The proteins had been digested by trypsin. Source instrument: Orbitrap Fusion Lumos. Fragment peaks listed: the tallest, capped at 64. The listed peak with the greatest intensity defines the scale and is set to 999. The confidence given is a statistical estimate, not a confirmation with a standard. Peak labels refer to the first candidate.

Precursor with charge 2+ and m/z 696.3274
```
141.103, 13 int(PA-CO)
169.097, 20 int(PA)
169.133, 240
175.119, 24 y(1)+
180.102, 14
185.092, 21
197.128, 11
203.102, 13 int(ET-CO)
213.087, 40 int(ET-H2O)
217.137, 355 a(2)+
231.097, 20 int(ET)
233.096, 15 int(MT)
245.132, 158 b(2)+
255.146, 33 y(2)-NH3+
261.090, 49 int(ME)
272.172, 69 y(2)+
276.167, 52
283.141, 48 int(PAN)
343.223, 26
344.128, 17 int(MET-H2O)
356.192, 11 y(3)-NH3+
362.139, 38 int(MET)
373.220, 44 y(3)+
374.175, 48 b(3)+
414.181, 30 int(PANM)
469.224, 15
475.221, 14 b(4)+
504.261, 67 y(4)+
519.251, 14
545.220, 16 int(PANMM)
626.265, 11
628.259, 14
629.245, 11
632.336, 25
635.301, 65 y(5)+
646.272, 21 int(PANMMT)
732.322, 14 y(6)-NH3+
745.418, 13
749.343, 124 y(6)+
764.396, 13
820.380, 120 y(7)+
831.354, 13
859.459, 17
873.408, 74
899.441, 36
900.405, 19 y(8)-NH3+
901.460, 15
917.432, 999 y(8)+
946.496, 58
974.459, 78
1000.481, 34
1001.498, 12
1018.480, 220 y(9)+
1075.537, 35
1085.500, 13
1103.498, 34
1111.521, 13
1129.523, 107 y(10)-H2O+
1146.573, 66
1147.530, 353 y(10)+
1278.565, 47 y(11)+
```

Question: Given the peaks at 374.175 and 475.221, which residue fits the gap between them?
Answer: They sit 101.046 apart, and that matches threonine (T) (residue mass 101.048).

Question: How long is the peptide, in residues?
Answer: Residues: 12.

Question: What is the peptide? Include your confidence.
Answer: LMETPANMMTPR (confidence 0.99)
Another precursor seems to contribute: MIAESNLLQDTR, 2+, precursor 695.85. Ions: y(2)+ 276.167, y(4)+ 519.251, y(5)+ 632.336, y(6)+ 745.418, y(7)+ 859.459, y(8)+ 946.496, y(9)+ 1075.537, y(10)+ 1146.573